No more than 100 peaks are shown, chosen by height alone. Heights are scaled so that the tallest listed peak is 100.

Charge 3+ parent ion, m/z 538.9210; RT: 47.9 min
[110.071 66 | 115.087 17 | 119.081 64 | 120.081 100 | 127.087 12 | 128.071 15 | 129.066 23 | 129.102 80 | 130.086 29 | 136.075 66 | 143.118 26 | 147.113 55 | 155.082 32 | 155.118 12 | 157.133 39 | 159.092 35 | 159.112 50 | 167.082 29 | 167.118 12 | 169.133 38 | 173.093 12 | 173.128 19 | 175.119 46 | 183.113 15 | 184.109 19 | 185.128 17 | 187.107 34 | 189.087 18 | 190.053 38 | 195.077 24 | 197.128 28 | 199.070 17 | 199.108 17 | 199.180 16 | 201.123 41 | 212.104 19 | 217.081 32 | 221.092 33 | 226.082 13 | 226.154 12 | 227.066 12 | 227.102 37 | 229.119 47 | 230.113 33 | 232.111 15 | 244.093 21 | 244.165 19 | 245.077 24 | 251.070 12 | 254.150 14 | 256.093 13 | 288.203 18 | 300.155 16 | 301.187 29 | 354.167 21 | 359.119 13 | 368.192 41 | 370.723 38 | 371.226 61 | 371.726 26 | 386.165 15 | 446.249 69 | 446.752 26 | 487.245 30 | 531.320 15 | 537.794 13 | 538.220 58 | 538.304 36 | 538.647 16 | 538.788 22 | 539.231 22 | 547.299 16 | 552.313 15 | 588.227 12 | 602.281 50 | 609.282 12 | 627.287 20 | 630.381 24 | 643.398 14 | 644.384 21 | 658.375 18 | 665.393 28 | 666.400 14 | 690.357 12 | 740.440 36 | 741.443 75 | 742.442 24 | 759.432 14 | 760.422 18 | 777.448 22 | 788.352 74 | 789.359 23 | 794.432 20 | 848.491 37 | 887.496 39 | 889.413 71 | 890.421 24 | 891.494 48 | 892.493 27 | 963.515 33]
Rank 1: QMPGVNVTWDGEGPK
P(correct): 0.99
Next best: none close
Modified residues: none
Molecular formula: C70H107N19O23S
Precursor mass error: -6.0 ppm
Intensity explained: 20%
Bond coverage: 8 of 14
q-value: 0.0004
From protein: Pyruvate dehydrogenase protein X component, mitochondrial (Pdhx, Q8BKZ9)
Residues: 342-356
Protein's organism: Mus musculus
Stretches of unproven order: Q1-N6, G11-E12
What each peak is: 129.10 y1-H2O, 788.35 y7, 889.41 y8, 147.11 y1, 602.28 y6, 159.09 imm. W, 487.25 y5, 130.09 y1-NH3, 301.19 y3, 890.42 y8 M+1, 789.36 y7 M+1, 627.29 b6, 244.17 y2, 232.11 a2, 386.17 y7-NH3++, 609.28 b6-H2O, 226.15 y2-H2O

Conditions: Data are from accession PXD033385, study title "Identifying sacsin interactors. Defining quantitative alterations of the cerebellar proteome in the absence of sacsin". Species listed for the study: Homo sapiens and Mus musculus. Recorded for this sample: strain: C57BL/6; material: cerebellum; genotype: wild type; extract: whole tissue lysate (8 M urea); method: Orbitrap Exploris 480. Proteolysis was carried out with trypsin. Fragmentation technique: HCD.